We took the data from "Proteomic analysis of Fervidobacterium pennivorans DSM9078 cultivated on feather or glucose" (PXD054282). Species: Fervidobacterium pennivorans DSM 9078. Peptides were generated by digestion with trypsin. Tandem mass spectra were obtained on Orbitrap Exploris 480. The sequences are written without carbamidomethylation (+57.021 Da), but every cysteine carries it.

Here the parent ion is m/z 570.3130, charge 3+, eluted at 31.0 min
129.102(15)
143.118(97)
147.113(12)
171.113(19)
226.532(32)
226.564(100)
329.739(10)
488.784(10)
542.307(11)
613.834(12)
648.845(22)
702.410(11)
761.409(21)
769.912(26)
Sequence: GIELAHEEKGTVLGQK (0.90)
Formula: C74H125N21O25 | Share of listed intensity explained: 56% | Bond coverage: 4 of 15 | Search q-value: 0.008 | Organism: Fervidobacterium pennivorans | Observed mass: 1707.917 Da | Stretches of unproven order: G1-I2, E3-L4, A5-K9, G10-Q15
Fragment assignments:
129.102(15) y1-H2O
143.118(97) a2
147.113(12) y1
171.113(19) b2
226.532(32) unknown
226.564(100) unknown
329.739(10) unknown
488.784(10) unknown
542.307(11) unknown
613.834(12) unknown
648.845(22) y12++
702.410(11) y7
761.409(21) y14-NH3++
769.912(26) y14++